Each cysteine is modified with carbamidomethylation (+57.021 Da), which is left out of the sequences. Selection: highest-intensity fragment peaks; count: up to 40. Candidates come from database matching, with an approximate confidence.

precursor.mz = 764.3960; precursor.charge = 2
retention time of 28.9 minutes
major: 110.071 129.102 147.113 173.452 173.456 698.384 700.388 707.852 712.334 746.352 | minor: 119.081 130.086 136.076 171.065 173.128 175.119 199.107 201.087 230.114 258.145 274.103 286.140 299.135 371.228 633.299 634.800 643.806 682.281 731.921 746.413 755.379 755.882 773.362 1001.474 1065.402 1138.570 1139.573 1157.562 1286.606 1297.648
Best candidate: IKEGVVEHMETQK
Assignment confidence: very high
Molecular formula: C65H110N18O22S
Calculated monoisotopic mass: 1526.7763 Da
Mass error: +0.8 ppm
Intensity explained: 37%
Bond coverage: 6 of 12
Protein: histidine kinase (SMUL_1136, A0AA86E235)
Position in protein: 467-479
Observed mass: 1526.777 Da
Ion assignments:
imm H 110.071
y1-H2O 129.102
y1-NH3 130.086
y1 147.113
y2-NH3 258.145
int EGV 286.140
b3 371.228
y11-H2O^2 634.800
y11^2 643.806
y12^2 707.852
parent-NH3^2 755.882
y6 773.362
y8 1001.474
y10 1157.562
y11 1286.606

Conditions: The study covers Sulfurospirillum multivorans and Sulfurospirillum cavolei NBRC 109482. Experimental condition: material: cells; extract: crude extract, short SDS gel cleanup. Peptides were generated by digestion with trypsin. MS2 spectra: HCD, acquired on Orbitrap Fusion.